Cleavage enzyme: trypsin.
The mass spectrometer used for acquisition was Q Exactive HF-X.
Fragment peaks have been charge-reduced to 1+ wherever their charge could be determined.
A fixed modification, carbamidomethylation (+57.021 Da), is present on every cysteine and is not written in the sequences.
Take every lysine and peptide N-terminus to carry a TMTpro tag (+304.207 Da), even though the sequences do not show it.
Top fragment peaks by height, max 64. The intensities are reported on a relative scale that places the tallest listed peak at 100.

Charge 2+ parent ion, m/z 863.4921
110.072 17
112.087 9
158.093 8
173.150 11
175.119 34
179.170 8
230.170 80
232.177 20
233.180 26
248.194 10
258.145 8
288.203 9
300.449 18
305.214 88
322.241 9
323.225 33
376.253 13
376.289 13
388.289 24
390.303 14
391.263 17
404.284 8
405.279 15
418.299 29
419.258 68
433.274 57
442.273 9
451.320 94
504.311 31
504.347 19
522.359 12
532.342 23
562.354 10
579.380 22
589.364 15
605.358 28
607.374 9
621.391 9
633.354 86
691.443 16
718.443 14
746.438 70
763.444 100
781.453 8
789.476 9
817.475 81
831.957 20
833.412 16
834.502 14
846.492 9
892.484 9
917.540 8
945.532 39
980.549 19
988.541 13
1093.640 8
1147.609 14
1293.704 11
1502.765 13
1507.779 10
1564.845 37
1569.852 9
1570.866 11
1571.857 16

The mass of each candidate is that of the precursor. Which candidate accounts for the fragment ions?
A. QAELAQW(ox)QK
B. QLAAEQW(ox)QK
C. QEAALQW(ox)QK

(A)
Matches among the b and y ions: 13 for A, 8 for B and 10 for C.

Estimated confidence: fairly confident
Peaks accounted for: 305.214 [whole tag], 405.279 [a1], 433.274 [b1], 451.320 [y1], 504.311 [b2], 562.354 [y2-17], 579.380 [y2], 605.358 [a3], 633.354 [b3], 718.443 [a4], 746.438 [b4], 763.444 [y3-18], 781.453 [y3], 789.476 [a5], 817.475 [b5], 892.484 [y4-17], 917.540 [a6], 945.532 [b6], 980.549 [y5], 1093.640 [y6], 1147.609 [b7], 1293.704 [y8]